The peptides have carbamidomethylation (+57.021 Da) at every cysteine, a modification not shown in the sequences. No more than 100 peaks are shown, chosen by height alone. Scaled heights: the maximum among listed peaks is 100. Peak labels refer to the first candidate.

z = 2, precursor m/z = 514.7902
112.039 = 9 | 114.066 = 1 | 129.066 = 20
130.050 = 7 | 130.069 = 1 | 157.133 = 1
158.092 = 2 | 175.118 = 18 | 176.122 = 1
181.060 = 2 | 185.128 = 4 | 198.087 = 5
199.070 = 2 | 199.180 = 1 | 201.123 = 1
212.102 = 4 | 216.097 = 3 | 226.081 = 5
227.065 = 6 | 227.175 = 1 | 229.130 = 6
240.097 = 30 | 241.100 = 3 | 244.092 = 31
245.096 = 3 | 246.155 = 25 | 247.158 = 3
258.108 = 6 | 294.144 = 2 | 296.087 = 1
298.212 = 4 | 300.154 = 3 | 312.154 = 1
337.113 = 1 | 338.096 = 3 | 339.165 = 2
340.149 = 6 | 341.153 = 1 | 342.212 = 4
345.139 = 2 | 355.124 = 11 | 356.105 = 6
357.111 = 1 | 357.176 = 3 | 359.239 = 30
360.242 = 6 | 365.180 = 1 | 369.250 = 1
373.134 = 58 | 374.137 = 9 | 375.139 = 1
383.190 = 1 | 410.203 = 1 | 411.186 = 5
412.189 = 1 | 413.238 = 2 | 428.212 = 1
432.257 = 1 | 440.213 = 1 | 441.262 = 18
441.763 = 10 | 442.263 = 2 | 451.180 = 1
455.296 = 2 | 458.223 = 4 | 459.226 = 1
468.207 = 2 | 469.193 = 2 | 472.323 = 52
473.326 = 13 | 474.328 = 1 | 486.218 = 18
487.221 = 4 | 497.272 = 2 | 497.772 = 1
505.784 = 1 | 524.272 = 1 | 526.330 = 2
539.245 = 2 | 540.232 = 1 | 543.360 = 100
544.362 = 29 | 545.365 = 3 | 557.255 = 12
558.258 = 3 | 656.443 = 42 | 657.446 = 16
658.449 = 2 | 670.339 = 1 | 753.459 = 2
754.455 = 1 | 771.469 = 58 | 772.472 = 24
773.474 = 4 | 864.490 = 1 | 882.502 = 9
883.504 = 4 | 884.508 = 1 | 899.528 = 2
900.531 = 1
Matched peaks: 175.118 y1 +R, 246.155 y2 +A, 359.239 y3 +I, 472.323 y4 +L, 543.360 y5 +A, 656.443 y6 +L, 771.469 y7 +D, 899.528 y8 +Q, 130.050 b1 +(ac)-S, 258.108 b2 +Q, 373.134 b3 +D, 486.218 b4 +L, 557.255 b5 +A, 670.339 b6 +L, 158.092 y1-NH3, 229.130 y2-NH3, 342.212 y3-NH3, 455.296 y4-NH3, 526.330 y5-NH3, 753.459 y7-H2O, 882.502 y8-NH3, 441.262 y8-H2O++, 240.097 b2-H2O, 355.124 b3-H2O, 356.105 b3-NH3, 468.207 b4-H2O, 469.193 b4-NH3, 539.245 b5-H2O, 540.232 b5-NH3, 345.139 a3, 458.223 a4, 505.784 precursor-H2O++, 157.133 int(LA-CO), 185.128 int(LA), 199.180 int(LI-CO), 216.097 int(QD-CO), 227.175 int(LI), 244.092 int(QD), 298.212 int(LAL), 300.154 int(DLA), 357.176 int(QDL), 369.250 int(ALIA), 413.238 int(DLAL), 428.212 int(QDLA), 176.122 y1 isotope, 241.100 b2-H2O isotope, 245.096 int(QD) isotope, 247.158 y2 isotope, 357.111 b3-NH3 isotope, 360.242 y3 isotope, 374.137 b3 isotope, 375.139 b3 2nd isotope, 441.763 y8-H2O++ isotope, 442.263 y8-H2O++ 2nd isotope, 459.226 a4 isotope, 473.326 y4 isotope, 474.328 y4 2nd isotope, 487.221 b4 isotope, 544.362 y5 isotope, 545.365 y5 2nd isotope, 558.258 b5 isotope, 657.446 y6 isotope, 658.449 y6 2nd isotope, 772.472 y7 isotope, 773.474 y7 2nd isotope, 883.504 y8-NH3 isotope, 884.508 y8-NH3 2nd isotope, 900.531 y8 isotope
Matches: {"(ac)-SQDLALIAR": 0.99}
Elemental formula: C44H77N13O15 | Monoisotopic mass: 1027.5662 Da | Precursor mass error: -0.4 ppm | Matched intensity: 89% | Backbone bonds with an ion: 8 of 8 | Neutral mass: 1027.566 Da

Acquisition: Species sampled: Homo sapiens. The technique used to fragment the peptides was HCD.